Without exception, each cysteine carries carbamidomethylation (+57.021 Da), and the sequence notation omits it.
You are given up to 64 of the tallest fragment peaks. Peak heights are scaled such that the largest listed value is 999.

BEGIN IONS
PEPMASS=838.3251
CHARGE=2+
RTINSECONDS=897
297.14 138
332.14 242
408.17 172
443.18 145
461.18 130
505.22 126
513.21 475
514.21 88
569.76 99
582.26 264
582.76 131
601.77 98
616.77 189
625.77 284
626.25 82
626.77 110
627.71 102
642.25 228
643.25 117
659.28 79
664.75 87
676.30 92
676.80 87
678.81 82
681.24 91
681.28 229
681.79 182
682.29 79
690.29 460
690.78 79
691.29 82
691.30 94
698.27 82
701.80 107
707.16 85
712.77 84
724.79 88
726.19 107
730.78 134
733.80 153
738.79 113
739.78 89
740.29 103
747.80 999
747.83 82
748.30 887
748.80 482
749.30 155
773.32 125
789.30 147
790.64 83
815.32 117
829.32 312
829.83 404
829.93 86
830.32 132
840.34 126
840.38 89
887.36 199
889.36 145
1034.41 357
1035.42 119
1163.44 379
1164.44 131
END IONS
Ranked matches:
1. GGCGGNRNNFESEDY, 99%
PTMs: only the fixed ones
Theoretical neutral mass: 1674.6329 Da
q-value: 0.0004
Species: Homo sapiens
Peak assignments: b14(2+) = 747.80 | y4 = 513.21 | b13(2+) = 690.29 | b11 = 1163.44 | b10 = 1034.41 | precursor-H2O(2+) = 829.32 | b4 = 332.14 | y5 = 642.25 | b9 = 887.36 | y3-H2O = 408.17 | y6 = 789.30 | y2 = 297.14 | b11 13C = 1164.44 | b8 = 773.32 | b10 13C = 1035.42 | y5 13C = 643.25 | y4 13C = 514.21 | b7 = 659.28

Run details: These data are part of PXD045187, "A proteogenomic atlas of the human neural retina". In terms of species, the sample is from Homo sapiens. Recorded for this sample: material: neural retina; clinical group: healthy (no visual impairment). Proteolysis: chymotrypsin. Spectra were acquired on timsTOF Pro 2. Expect fragment mass errors of up to 0.5 m/z.